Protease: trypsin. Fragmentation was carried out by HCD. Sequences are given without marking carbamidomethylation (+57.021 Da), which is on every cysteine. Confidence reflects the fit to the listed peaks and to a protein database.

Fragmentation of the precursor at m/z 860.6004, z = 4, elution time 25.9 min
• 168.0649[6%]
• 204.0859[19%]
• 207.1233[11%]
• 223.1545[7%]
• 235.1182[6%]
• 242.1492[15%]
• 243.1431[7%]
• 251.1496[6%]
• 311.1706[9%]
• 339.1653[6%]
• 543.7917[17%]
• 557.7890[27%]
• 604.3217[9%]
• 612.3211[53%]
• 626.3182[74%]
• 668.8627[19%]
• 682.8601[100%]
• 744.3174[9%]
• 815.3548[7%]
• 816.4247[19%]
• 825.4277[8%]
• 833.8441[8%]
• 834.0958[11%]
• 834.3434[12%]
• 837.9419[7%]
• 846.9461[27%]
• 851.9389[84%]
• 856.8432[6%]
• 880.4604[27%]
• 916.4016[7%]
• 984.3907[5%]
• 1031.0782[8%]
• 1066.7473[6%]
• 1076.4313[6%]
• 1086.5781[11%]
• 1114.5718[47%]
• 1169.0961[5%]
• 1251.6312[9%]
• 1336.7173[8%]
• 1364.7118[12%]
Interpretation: IQCAAGYEQSEHNVCQDIDECTSGTHNCR
Conf.: low
What each peak is:
b2 242.15
y6 744.32
y27³⁺ 1066.75